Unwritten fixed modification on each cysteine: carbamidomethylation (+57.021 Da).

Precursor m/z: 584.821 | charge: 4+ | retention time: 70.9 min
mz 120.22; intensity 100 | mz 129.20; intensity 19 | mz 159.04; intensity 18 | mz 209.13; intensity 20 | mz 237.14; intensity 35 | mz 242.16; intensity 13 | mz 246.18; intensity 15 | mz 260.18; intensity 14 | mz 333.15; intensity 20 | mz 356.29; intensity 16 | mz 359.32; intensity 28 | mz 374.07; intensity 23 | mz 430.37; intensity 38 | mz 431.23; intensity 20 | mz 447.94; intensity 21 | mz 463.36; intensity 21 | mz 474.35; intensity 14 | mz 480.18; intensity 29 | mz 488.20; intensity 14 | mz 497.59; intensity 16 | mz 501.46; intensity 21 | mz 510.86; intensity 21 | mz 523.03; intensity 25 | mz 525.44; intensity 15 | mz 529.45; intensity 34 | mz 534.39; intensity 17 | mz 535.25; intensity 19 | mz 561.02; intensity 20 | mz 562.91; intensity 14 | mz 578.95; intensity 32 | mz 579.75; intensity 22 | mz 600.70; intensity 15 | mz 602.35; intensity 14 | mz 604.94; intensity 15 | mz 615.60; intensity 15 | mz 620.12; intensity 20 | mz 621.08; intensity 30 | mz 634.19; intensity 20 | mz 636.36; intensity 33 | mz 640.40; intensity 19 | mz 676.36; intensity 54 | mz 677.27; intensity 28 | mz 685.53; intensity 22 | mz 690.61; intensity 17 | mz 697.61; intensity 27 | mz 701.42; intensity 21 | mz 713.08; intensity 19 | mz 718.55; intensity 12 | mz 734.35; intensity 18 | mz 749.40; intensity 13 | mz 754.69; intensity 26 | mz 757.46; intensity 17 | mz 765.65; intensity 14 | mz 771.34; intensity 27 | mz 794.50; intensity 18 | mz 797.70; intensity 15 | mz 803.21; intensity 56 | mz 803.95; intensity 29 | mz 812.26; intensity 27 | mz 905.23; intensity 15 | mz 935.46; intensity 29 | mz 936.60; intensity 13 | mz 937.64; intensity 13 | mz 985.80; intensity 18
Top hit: HVLLAPERTFDLDDNAVAVLK
Confidence in the match: very strong, 99%
Modifications: none
Intensity explained: 34%
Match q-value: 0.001
Measured neutral mass: 2335.255 Da
Annotation:
120.22,imm F
803.21,b14-H2O^2
430.37,y4
237.14,b2
529.45,y5
636.36,b17^3
359.32,y3
812.26,b14^2
754.69,b13^2
463.36,b4
209.13,a2
640.40,b11^2
129.20,y1-H2O
534.39,b5
260.18,y2
937.64,y17^2

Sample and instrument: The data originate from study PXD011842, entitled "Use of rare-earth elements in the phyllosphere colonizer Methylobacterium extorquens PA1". The biological source of the sample is Methylorubrum extorquens PA1. Sample details: strain: PA1; material: bacterial cells. Enzyme: trypsin. Fragmentation: HCD; instrument: Orbitrap Fusion. Expect fragment mass errors of up to 0.5 m/z.